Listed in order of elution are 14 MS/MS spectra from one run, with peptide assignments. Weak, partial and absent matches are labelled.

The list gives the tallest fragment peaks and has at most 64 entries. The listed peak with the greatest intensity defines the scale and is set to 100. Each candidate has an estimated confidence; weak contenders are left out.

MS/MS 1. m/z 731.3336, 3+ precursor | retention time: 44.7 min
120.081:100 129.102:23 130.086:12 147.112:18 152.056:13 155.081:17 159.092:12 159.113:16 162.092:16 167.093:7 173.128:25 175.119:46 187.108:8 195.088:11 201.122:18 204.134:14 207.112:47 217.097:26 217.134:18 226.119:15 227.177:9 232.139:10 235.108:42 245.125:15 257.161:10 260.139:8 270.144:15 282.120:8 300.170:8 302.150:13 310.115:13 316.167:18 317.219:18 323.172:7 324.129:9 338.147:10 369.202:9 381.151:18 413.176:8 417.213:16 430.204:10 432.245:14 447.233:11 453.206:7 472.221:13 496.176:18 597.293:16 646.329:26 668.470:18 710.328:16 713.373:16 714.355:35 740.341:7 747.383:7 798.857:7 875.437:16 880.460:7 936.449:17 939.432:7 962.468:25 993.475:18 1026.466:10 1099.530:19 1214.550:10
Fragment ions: 175.12 y1 +R | 710.33 y5 | 939.43 y8 +GAT | 1026.47 y9 +S | 235.11 b2 +FS | 646.33 y5-64 | 875.44 y8-64 | 962.47 y9-64 | 1099.53 y10-64 | 1214.55 y11-64 | 217.10 b2-18 | 316.17 b3-18 | 417.21 b4-18 | 207.11 a2 | 270.14 int(ATP) | 282.12 int(HSG) | 310.12 int(N(+0.98)GH) | 324.13 int(HAD) | 381.15 int(N(+0.98)GHA) | 120.08 immonium F
Leading candidate: FSVTVN(+0.98)GHADHSGATPM(+15.99)YQR (prob. 0.70)

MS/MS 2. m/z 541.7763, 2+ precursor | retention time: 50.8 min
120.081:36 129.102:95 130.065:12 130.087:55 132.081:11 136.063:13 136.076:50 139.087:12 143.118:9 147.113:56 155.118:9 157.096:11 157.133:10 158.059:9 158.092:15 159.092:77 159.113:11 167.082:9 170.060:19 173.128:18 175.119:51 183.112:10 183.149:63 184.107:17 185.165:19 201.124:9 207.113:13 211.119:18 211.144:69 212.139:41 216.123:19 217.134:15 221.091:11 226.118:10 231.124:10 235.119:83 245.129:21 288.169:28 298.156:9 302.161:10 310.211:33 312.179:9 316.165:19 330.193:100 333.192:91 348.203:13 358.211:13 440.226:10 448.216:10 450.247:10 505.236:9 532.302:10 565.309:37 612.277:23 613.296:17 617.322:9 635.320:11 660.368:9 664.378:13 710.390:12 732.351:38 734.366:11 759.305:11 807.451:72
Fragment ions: 147.11 y1 +K | 333.19 y2 +W | 448.22 y3 +N(+0.98) | 505.24 y4 +G | 235.12 b2 +HP | 348.20 b3 +L | 129.10 y1-18 | 130.09 y1-17 | 316.17 y2-17 | 330.19 b3-18 | 617.32 b6-18 | 732.35 b7-18 | 310.21 int(PLV) | 613.30 int(PLVMGN(+0.98)) | 159.09 immonium W
Leading candidate: HPLVMGN(+0.98)WK (prob. 0.98)
Elemental formula: C50H75N13O12S | Monoisotopic mass: 1081.5379 Da | Mass error: +0.1 ppm | Intensity explained: 43% | Cleavages seen: 6 of 8

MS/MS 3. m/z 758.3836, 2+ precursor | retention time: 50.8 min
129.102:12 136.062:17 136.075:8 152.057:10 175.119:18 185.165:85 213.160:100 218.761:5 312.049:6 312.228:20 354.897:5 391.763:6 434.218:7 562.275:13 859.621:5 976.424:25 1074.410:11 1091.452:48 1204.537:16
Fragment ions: 175.12 y1 +R | 434.22 y3 +QM | 562.28 y4 +Q | 976.42 y8 | 1091.45 y9 +N(+0.98) | 1204.54 y10 +I | 213.16 b2 +LV | 312.23 b3 +V | 185.17 a2
Leading candidate: LVVIN(+0.98)GNNEQQMR (prob. 0.90)
Elemental formula: C62H106N20O22S | Monoisotopic mass: 1514.7511 Da | Mass error: +1.0 ppm | Intensity explained: 79% | Cleavages seen: 7 of 12

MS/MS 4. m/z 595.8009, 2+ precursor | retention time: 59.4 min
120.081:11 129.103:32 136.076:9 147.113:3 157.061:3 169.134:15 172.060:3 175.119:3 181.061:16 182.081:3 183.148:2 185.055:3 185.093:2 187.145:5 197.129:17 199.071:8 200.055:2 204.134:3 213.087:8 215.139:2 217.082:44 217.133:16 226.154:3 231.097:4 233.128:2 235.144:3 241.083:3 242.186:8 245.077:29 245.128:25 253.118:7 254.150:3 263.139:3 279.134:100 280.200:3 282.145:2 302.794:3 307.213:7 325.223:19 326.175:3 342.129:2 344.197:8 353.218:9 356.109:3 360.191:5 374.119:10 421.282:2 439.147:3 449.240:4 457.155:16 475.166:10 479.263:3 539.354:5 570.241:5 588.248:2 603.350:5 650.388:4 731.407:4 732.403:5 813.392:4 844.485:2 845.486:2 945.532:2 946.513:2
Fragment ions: 182.08 y1 +Y | 279.13 y2 +P | 603.35 y5 +KPV | 245.08 b2 +DE | 374.12 b3 +E | 475.17 b4 +T | 588.25 b5 +L | 813.39 b7 +KP | 360.19 y3-18 | 356.11 b3-18 | 457.16 b4-18 | 570.24 b5-18 | 217.08 a2 | 169.13 int(PV-28) | 187.15 int(TL-28) | 197.13 int(PV) | 213.09 int(ET-18) | 215.14 int(TL) | 226.15 int(KP) | 231.10 int(ET) | 242.19 int(LK) | 325.22 int(KPV) | 136.08 immonium Y
Leading candidate: DEETLKPVPY (prob. 0.99)
Elemental formula: C54H83N11O19 | Monoisotopic mass: 1189.5867 Da | Mass error: +0.5 ppm | Intensity explained: 58% | Cleavages seen: 7 of 9

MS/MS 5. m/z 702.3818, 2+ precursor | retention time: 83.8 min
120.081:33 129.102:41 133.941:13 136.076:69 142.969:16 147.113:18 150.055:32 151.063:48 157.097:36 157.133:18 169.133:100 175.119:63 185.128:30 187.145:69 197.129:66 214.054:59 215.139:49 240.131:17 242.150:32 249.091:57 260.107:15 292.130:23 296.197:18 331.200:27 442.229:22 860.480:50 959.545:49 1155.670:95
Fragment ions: 175.12 y1 +R | 860.48 y8 | 959.55 y9 +V | 1155.67 y11 +PV | 249.09 b2 +TM(+15.99) | 296.20 int(PVV)
Leading candidate: TM(+15.99)PVVSEVSGIIR (prob. 0.85)
Elemental formula: C60H106N16O20S | Monoisotopic mass: 1402.7490 Da | Mass error: +0.0 ppm | Intensity explained: 28% | Cleavages seen: 4 of 12

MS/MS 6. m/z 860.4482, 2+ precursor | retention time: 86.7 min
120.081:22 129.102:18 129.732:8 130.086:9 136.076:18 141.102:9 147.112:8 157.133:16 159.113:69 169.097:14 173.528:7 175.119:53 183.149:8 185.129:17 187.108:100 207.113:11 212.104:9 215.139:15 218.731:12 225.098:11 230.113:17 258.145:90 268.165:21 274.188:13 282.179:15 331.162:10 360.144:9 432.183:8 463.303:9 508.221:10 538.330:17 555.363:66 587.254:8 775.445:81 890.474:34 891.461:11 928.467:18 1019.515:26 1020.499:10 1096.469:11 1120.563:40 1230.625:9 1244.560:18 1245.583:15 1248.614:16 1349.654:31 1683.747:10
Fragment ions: 175.12 y1 +R | 274.19 y2 +V | 555.36 y5 +PAL | 775.45 y7 +GY | 890.47 y8 +D | 1019.52 y9 +E | 1120.56 y10 +T | 1248.61 y11 +Q | 1349.65 y12 +T | 187.11 b2 +SV | 258.15 b3 +A | 538.33 y5-17 | 1230.63 y11-18 | 169.10 b2-18 | 159.11 a2 | 157.13 int(AL-28) | 185.13 int(AL) | 212.10 int(TQ-18) | 215.14 int(LT) | 230.11 int(TQ) | 282.18 int(PAL) | 331.16 int(TQT) | 136.08 immonium Y
Leading candidate: SVALTQTEDGYPALVR (prob. 0.99)
Elemental formula: C75H122N20O26 | Monoisotopic mass: 1718.8839 Da | Mass error: -1.2 ppm | Intensity explained: 73% | Cleavages seen: 11 of 15

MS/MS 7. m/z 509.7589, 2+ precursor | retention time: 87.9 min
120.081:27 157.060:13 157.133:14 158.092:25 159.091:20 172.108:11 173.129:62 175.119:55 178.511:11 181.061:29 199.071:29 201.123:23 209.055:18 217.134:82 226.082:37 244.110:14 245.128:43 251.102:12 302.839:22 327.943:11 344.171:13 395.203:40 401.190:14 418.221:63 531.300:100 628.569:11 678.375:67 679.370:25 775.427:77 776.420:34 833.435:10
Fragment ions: 175.12 y1 +R | 418.22 y3 +GW | 531.30 y4 +L | 678.38 y5 +F | 775.43 y6 +P | 158.09 y1-17 | 344.17 y2-17 | 401.19 y3-17 | 226.08 b2-18 | 217.13 int(PF-28) | 244.11 int(GW) | 245.13 int(PF) | 120.08 immonium F | 159.09 immonium W
Leading candidate: ENPFLGWR (prob. 0.99)
Elemental formula: C48H67N13O12 | Monoisotopic mass: 1017.5032 Da | Mass error: +0.0 ppm | Intensity explained: 63% | Cleavages seen: 5 of 7

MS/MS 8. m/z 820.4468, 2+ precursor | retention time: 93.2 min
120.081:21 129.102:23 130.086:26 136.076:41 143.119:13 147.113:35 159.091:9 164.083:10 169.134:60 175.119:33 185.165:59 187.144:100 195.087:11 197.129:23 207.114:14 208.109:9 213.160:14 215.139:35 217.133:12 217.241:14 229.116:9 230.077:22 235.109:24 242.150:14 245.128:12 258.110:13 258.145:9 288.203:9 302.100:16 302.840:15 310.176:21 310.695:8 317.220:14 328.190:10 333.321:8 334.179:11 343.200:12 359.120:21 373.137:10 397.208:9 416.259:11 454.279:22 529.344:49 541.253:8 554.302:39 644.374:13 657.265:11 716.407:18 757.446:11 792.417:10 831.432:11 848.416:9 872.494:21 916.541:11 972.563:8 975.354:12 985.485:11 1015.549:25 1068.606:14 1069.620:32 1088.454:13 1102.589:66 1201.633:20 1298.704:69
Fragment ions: 147.11 y1 +K | 317.22 y3 +GL | 454.28 y4 +H | 872.49 y8 | 213.16 b2 +VI | 328.19 b3 +D | 129.10 y1-18 | 130.09 y1-17 | 310.18 b3-18 | 185.17 a2 | 120.08 immonium F
Leading candidate: VIDNEPVGTLFHGLK picked at isotope +1 (prob. 0.99)
Elemental formula: C75H119N19O22 | Monoisotopic mass: 1637.8777 Da | Intensity explained: 20% | Cleavages seen: 6 of 14

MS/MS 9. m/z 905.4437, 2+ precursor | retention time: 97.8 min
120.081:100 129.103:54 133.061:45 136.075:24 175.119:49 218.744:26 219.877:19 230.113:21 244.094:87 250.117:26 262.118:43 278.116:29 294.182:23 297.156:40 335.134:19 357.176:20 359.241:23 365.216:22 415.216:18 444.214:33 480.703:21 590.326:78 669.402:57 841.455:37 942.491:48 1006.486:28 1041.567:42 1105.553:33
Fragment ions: 294.18 y2 +FK | 365.22 y3 +A | 590.33 y5 +PQ | 244.09 b2 +DQ | 357.18 b3 +L | 444.21 b4 +S | 129.10 y1-18 | 297.16 int(PQA) | 415.22 int(LSVD) | 120.08 immonium F | 136.08 immonium Y
Leading candidate: DQLSVDVHYYPQAFK (prob. 0.80)

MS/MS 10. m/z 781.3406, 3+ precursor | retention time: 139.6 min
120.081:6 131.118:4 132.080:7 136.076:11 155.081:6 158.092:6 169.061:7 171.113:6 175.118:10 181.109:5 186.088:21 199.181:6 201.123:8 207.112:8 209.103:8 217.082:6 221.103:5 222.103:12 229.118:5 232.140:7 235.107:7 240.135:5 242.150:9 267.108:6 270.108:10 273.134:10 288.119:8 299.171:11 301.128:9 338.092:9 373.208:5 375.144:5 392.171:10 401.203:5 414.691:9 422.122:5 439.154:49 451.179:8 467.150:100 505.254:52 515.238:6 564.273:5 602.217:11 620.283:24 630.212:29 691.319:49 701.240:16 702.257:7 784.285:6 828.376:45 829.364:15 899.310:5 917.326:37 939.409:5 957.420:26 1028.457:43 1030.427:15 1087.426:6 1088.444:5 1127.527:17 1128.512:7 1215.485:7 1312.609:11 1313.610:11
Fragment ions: 175.12 y1 +R | 232.14 y2 +G | 392.17 y3 +C(+57.02) | 505.25 y4 +L | 620.28 y5 +D | 691.32 y6 +A | 828.38 y7 +H | 414.69 y7^2+ | 957.42 y8 +E | 1028.46 y9 +A | 1127.53 y10 +V | 564.27 y10^2+ | 1312.61 y12 +GQ | 467.15 b3 +C(+39.99)WH | 630.21 b4 +Y | 701.24 b5 +A | 917.33 b7 +TD | 1087.43 b9 +IG | 1215.49 b10 +Q | 158.09 y1-17 | 375.14 y3-17 | 939.41 y8-18 | 784.29 b6-18 | 899.31 b7-18 | 439.15 a3 | 602.22 a4 | 171.11 int(IG) | 181.11 int(HA-28) | 186.09 int(GQ) | 201.12 int(DI-28) | 207.11 int(YA-28) | 209.10 int(HA) | 217.08 int(TD) | 229.12 int(DI) | 235.11 int(YA) | 267.11 int(EH) | 270.11 int(ATD-18) | 273.13 int(HY-28) | 288.12 int(ATD) | 299.17 int(IGQ) | 301.13 int(HY) | 401.20 int(ATDI) | 451.18 int(YATD) | 136.08 immonium Y | 1313.61 y12 iso1
Leading candidate: C(+39.99)WHYATDIGQVAEHADLC(+57.02)GR (prob. 0.70)

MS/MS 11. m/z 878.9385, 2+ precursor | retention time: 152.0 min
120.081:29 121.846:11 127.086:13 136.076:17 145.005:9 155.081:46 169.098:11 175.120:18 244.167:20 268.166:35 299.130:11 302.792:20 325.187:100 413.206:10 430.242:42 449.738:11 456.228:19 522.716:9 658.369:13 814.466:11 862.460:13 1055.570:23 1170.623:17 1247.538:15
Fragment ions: 175.12 y1 +R | 430.24 y4 +PSA | 1170.62 y11 | 155.08 b2 +(+26.02)-AG | 268.17 b3 +L | 325.19 b4 +G | 456.23 b5 +M | 127.09 a2
Leading candidate: (+26.02)-AGLGMMDGVLENIPSAR (prob. 0.90)
Monoisotopic mass: 1755.8648 Da | Mass error: -1.3 ppm | Intensity explained: 55% | Cleavages seen: 7 of 16

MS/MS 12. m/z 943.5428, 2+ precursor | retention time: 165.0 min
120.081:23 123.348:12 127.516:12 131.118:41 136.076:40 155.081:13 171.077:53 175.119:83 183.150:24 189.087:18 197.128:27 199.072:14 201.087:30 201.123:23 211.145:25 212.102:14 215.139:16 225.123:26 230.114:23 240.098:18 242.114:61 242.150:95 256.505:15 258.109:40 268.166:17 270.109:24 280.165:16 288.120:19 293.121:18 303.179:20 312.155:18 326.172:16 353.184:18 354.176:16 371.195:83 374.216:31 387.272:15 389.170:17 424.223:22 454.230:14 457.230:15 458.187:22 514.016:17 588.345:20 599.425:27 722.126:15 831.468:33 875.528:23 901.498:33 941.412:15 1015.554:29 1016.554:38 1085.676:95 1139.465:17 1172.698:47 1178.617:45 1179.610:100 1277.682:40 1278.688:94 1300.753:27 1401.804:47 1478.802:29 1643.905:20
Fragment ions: 175.12 y1 +R | 387.27 y3 +VL | 599.43 y5 +VI | 875.53 y7 +FE | 1085.68 y9 +PL | 1172.70 y10 +S | 1300.75 y11 +Q | 1401.80 y12 +T | 1643.91 y14 +EL | 242.15 b2 +IQ | 371.20 b3 +E | 225.12 b2-17 | 353.18 b3-18 | 120.08 immonium F
Leading candidate: IQELTQSPLFEVIVLR picked at isotope +1 (prob. 0.99)
Elemental formula: C87H145N21O25 | Monoisotopic mass: 1884.0720 Da | Intensity explained: 32% | Cleavages seen: 10 of 15

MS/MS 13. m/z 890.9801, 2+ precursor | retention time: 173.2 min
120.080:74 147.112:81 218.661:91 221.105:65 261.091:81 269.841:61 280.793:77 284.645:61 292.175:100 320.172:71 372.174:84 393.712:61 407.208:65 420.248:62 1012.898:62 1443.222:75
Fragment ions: none
Leading candidate: none found

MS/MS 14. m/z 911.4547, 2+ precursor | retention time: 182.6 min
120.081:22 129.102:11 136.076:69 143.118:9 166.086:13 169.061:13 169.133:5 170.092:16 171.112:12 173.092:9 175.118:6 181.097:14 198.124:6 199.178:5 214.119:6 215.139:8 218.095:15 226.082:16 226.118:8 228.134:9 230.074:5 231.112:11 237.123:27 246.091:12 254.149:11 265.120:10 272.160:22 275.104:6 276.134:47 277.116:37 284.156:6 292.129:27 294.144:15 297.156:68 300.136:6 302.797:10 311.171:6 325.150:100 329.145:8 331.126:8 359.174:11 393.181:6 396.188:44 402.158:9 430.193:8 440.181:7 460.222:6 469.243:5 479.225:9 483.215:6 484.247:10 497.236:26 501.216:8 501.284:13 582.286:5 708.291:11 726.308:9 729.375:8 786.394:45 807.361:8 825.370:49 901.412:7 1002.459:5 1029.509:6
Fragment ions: 166.09 y1 +F | 294.14 y2 +Q | 169.06 b2 +AN(-17.03) | 226.08 b3 +G | 325.15 b4 +V | 396.19 b5 +A | 497.24 b6 +T | 726.31 b8 +DN | 825.37 b9 +V | 276.13 y2-18 | 277.12 y2-17 | 440.18 y3-17 | 479.23 b6-18 | 708.29 b8-18 | 807.36 b9-18 | 297.16 a4 | 469.24 a6 | 143.12 int(VA-28) | 171.11 int(VA) | 173.09 int(AT) | 214.12 int(NV) | 215.14 int(LT) | 228.13 int(GVA) | 237.12 int(TY-28) | 254.15 int(VAT-18) | 265.12 int(TY) | 272.16 int(VAT) | 292.13 int(YQ) | 329.15 int(DNV) | 331.13 int(TDN) | 430.19 int(TDNV) | 120.08 immonium F | 136.08 immonium Y
Leading candidate: AN(-17.03)GVATDNVVGLGLTYQF (prob. 0.70)

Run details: Species in the dataset: Candida albicans and Proteus mirabilis HI4320. Experimental condition: strain: HI4320; medium: KBM cell culture medium; treatment: none (unconditioned medium); time: 5 h. The peptides come from proteins digested with trypsin. The data come from Q Exactive HF.